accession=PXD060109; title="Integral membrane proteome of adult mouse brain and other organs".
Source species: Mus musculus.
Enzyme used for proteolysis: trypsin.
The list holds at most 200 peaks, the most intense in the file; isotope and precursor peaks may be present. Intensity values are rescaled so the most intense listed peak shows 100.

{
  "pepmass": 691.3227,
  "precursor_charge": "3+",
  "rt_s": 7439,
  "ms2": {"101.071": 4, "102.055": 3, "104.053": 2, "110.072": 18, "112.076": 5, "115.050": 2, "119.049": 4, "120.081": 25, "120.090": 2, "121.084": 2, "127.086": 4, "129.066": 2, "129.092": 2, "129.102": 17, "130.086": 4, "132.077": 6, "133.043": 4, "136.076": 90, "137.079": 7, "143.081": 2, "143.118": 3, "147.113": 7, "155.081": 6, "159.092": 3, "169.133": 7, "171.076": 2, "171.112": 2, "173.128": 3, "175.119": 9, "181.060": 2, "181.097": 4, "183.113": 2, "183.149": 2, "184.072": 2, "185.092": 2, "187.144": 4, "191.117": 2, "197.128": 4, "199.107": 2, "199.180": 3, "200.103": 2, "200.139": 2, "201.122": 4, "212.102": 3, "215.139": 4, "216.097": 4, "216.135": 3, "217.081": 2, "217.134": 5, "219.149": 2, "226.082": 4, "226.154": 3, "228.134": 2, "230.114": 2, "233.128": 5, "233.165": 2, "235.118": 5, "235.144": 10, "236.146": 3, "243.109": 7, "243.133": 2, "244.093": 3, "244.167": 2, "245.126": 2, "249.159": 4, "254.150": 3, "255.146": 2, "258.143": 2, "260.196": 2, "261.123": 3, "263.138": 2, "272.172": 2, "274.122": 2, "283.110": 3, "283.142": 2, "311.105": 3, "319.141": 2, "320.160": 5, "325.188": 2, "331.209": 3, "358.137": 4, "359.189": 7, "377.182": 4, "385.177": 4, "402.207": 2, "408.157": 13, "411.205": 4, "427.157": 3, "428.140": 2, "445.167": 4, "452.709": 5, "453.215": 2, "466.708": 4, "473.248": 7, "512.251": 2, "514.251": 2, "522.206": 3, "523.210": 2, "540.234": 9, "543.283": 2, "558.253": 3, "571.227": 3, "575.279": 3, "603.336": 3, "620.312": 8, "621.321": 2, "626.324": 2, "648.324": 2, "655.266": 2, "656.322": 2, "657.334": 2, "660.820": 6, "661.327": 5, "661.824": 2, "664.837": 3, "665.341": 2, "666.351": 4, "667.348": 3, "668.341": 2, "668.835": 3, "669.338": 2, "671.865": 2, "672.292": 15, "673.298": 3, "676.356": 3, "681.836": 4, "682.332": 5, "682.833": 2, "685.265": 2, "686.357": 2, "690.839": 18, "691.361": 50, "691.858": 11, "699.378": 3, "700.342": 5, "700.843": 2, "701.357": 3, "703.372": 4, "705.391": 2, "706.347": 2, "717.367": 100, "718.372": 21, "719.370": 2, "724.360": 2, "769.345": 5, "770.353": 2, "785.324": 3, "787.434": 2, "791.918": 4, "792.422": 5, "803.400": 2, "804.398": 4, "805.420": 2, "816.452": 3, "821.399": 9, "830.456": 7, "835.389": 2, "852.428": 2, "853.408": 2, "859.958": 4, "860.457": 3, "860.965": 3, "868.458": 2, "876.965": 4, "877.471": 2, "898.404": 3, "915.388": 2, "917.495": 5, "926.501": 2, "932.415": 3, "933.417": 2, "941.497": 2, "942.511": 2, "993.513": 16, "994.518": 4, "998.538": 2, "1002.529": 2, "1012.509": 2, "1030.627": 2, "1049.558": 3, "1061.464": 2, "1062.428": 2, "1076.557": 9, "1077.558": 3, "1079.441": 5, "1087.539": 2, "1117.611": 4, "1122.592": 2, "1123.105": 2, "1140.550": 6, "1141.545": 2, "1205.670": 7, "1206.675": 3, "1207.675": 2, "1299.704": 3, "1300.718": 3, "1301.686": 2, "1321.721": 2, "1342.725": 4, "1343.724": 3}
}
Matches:
1) NQDSINPYM[Oxidation]YLPFGSGPR | secure
PTMs: oxidation on M9 | Explained intensity: 50% | Bonds covered: 14 of 17 | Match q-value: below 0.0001 | Protein: Cytochrome P450 3A13 (Cyp3a13, Q64464) | Position in protein: 423-440 | Residues the ladder does not order: N1-Q2, G14-G16
Explained peaks:
101.071 immonium Q
104.053 immonium M
120.081 immonium F
121.084 immonium F iso1
127.086 int(GP-CO)
136.076 immonium Y
137.079 immonium Y iso1
155.081 int(GP)
173.128 int(SI-CO)
175.119 y1
183.113 int(SI-H2O)
200.103 y4-NH3²⁺
200.139 int(IN-CO)
201.122 int(SI)
212.102 int(NP)
216.097 int(QD-CO)
217.134 int(PF-CO)
226.082 b2-NH3
228.134 int(IN)
233.128 int(PY-CO)
243.109 b2
244.093 int(QD)
245.126 int(PF)
255.146 y2-NH3
261.123 int(PY)
272.172 y2
283.110 int(YM[Oxidation]-CO)
311.105 int(YM[Oxidation])
325.188 int(INP)
358.137 b3
359.189 y7²⁺
408.157 int(PYM[Oxidation])
427.157 b4-H2O
428.140 b4-NH3
445.167 b4
473.248 y5
522.206 int(NPYM[Oxidation])
523.210 int(NPYM[Oxidation]) iso1
540.234 b5-H2O
558.253 b5
620.312 y6
621.321 y6 iso1
655.266 b6-NH3
672.292 b6
673.298 b6 iso1
700.342 y7-NH3
717.367 y7
718.372 y7 iso1
719.370 y7 iso2
769.345 b7
770.353 b7 iso1
830.456 y8
915.388 b8-NH3
932.415 b8
933.417 b8 iso1
993.513 y9
994.518 y9 iso1
1062.428 b9-NH3
1076.557 y10-CH4SO
1077.558 y10-CH4SO iso1
1079.441 b9
1140.550 y10
1141.545 y10 iso1